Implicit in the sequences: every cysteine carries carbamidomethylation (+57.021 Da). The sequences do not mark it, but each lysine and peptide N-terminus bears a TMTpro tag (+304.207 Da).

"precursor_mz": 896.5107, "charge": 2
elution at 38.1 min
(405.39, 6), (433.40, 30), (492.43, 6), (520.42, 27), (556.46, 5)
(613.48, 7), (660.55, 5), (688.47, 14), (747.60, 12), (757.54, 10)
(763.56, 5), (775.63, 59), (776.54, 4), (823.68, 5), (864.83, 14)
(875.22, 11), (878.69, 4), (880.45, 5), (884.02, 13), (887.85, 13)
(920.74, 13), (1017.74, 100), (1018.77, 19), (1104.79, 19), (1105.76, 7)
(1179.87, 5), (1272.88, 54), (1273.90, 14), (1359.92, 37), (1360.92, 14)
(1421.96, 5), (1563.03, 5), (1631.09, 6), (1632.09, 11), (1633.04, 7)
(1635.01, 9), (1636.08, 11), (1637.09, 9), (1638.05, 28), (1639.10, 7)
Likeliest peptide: QSPASPPPLGGGAPVR - very strong, 99%
Elemental formula: C73[13C]7H131N21[15N]2O23; Mass error: +5.8 ppm; Taxon: Homo sapiens; Observed mass: 1791.007 Da; Stretches of unproven order: P3-A4, P8-L9, G11-A13, P14-R16
Labelled peaks: [(405.39, "a1"), (433.40, "b1"), (492.43, "a2"), (520.42, "b2"), (556.46, "y6"), (613.48, "y7"), (660.55, "a4"), (688.47, "b4"), (747.60, "a5"), (757.54, "b5-18"), (775.63, "b5"), (776.54, "b5 13C"), (823.68, "y9"), (887.85, "precursor-18^2"), (920.74, "y10"), (1017.74, "y11"), (1018.77, "y11 13C"), (1104.79, "y12"), (1105.76, "y12 13C"), (1179.87, "b9"), (1272.88, "y14"), (1273.90, "y14 13C"), (1359.92, "y15"), (1360.92, "y15 13C"), (1421.96, "b13")]

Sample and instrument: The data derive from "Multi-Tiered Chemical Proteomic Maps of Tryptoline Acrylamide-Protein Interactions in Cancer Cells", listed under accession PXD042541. Derived from Homo sapiens. Sample conditions: strain: Ramos; material: cells. Digested with trypsin. Fragmentation method: CID. Fragment m/z values are accurate only to about 0.5.